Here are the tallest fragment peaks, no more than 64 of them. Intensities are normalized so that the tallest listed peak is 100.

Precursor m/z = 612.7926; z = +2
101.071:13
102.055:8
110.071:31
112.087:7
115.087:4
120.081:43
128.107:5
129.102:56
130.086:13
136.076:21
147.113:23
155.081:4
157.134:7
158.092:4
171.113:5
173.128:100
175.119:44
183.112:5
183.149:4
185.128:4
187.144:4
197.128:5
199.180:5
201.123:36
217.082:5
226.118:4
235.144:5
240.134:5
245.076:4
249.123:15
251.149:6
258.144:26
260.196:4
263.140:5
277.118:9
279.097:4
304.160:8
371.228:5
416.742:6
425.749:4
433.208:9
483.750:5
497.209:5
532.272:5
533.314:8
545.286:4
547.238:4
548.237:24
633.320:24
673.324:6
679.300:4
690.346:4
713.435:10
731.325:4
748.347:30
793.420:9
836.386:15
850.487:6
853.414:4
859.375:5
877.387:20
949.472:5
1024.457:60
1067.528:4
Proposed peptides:
1. TVFEDTVEER: 99%
Formula: C52H81N13O21
Calculated mass: 1223.5670 Da
Precursor error: +3.0 ppm
Backbone bonds with an ion: 8 of 9
Neutral mass: 1223.571 Da
Matched peaks: 102.055 = immonium E, 112.087 = immonium R-NH3, 120.081 = immonium F, 158.092 = y1-NH3, 173.128 = a2, 175.119 = y1, 183.112 = b2-H2O, 201.123 = b2, 217.082 = int DT, 245.076 = int ED, 249.123 = int FE-CO, 277.118 = int FE, 304.160 = y2, 433.208 = y3, 532.272 = y4, 633.320 = y5, 731.325 = y6-NH3, 748.347 = y6, 859.375 = y7-H2O, 877.387 = y7, 1024.457 = y8

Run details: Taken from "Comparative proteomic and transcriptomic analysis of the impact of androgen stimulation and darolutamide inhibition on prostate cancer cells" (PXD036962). Sample from Homo sapiens. Cleaved with trypsin. Spectra were acquired by HCD fragmentation; the instrument was Q Exactive Plus.